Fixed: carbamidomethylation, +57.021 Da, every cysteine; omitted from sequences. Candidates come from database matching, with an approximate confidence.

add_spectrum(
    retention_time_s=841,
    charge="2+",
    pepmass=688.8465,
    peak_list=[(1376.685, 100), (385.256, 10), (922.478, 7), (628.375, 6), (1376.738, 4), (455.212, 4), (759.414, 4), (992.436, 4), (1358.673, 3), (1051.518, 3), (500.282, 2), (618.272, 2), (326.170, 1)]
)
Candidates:
  (-17.03)-QTLEYMKDPIR	99%
Mods: cyclisation to pyroglutamate on the N-terminus
Monoisotopic mass: 1375.6806 Da
Backbone bonds with an ion: 6 of 10
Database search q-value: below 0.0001
Fragment assignments:
p	1376.685
y3	385.256
y7	922.478
y5	628.375
b4	455.212
y6	759.414
b8	992.436
y8	1051.518
y4	500.282
b5	618.272
b3	326.170

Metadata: Species sampled: Akkermansia muciniphila ATCC BAA-835. The sample: strain: ATCC BAA-835; treatment: monoculture; medium: BHI base medium; material: cell pellet; time: 24 h. Digestion protease: trypsin. Tandem mass spectra were obtained on timsTOF Pro.